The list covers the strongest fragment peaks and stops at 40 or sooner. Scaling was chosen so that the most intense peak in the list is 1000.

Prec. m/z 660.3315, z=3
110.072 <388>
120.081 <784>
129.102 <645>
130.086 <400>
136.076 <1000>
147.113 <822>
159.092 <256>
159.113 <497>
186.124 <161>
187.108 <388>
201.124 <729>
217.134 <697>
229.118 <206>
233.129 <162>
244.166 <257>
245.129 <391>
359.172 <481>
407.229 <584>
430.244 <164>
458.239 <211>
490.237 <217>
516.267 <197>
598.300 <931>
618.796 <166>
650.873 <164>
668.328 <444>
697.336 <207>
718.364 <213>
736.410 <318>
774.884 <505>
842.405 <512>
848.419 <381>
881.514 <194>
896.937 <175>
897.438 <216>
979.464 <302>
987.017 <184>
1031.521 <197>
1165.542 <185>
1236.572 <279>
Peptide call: VSPFNVVAWHGNYTPYK 99%
Modifications: none
Precursor mass error: -0.5 ppm
Intensity explained: 78%
Bond coverage: 10 of 16
Taxon: Homo sapiens
Order not fixed by the main ion series: V1-S2, N5-V6, G11-T14, P15-Y16
Peak identities:
110.072 <388> immonium H
120.081 <784> immonium F
129.102 <645> y1-H2O
130.086 <400> y1-NH3
136.076 <1000> immonium Y
147.113 <822> y1
159.092 <256> immonium W
159.113 <497> a2
186.124 <161> n/a
187.108 <388> b2
201.124 <729> n/a
217.134 <697> int(PF-CO)
229.118 <206> n/a
233.129 <162> n/a
244.166 <257> n/a
245.129 <391> int(PF)
359.172 <481> int(PFN)
407.229 <584> y3
430.244 <164> n/a
458.239 <211> int(PFNV)
490.237 <217> y8^2
516.267 <197> n/a
598.300 <931> y15^3
618.796 <166> y10^2
650.873 <164> n/a
668.328 <444> y11^2
697.336 <207> n/a
718.364 <213> n/a
736.410 <318> n/a
774.884 <505> y13^2
842.405 <512> y7
848.419 <381> y14^2
881.514 <194> n/a
896.937 <175> y15^2
897.438 <216> y15^2 isotope
979.464 <302> y8
987.017 <184> n/a
1031.521 <197> n/a
1165.542 <185> y9
1236.572 <279> y10

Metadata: Biological source: Homo sapiens. Conditions of this sample: method: Q Exactive, LC-MS/MS. Note that fragmentation was by HCD.